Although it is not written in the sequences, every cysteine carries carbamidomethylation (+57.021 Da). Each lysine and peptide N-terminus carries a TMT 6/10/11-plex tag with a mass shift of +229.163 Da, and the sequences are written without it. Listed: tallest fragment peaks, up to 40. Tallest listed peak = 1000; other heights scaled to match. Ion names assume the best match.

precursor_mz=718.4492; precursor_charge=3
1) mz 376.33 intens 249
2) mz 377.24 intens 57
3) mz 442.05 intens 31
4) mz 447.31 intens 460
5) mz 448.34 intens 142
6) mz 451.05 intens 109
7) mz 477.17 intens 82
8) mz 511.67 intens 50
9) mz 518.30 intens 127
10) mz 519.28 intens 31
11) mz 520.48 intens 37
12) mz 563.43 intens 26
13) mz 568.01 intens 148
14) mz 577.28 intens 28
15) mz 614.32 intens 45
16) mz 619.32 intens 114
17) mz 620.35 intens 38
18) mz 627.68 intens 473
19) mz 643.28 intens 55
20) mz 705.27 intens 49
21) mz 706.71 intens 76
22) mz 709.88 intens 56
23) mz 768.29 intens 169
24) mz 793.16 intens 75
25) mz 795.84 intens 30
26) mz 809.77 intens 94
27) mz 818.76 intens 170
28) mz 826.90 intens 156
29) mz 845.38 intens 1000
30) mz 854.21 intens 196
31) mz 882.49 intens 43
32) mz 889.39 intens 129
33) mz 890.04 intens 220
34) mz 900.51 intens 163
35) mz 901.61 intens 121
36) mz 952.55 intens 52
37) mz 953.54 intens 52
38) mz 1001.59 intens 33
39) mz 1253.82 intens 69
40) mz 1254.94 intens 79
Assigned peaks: 845.38 is b15-H2O++ | 627.68 is b10++ | 447.31 is y2 | 376.33 is y1 | 854.21 is b15++ | 818.76 is b14++ | 768.29 is b13++ | 900.51 is y7 | 568.01 is b9-H2O++ | 448.34 is y2 isotope | 889.39 is b16++ | 518.30 is y3 | 901.61 is y7 isotope | 619.32 is y4 | 451.05 is y7++ | 809.77 is b14-H2O++ | 1253.82 is b10 | 377.24 is y1 isotope | 643.28 is b4 | 952.55 is b7 | 882.49 is y7-H2O | 620.35 is y4 isotope | 520.48 is b8++ | 1001.59 is y8 | 519.28 is y3 isotope
Possible identities: {"TVNVPLVSLTPALTAAK": 0.99}
Matched intensity: 80%; Bond coverage: 9 of 16; Source protein: Flagellar associated protein (PAPYR_9295, A0ABQ8U8S0); Species: Paratrimastix pyriformis; Neutral mass: 2152.326 Da; Order taken from the database: T1-V4, P5-V7, P11-L13

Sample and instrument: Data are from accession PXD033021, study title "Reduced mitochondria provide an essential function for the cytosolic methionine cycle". Species of origin: Paratrimastix pyriformis. Experimental condition: material: cells; tmt channels: differential centrifugation subcellular fractions (LOPIT). Cleavage enzyme: trypsin. Mass spectrometer Orbitrap Fusion, fragmentation CID. Fragment tolerance: 0.5 m/z.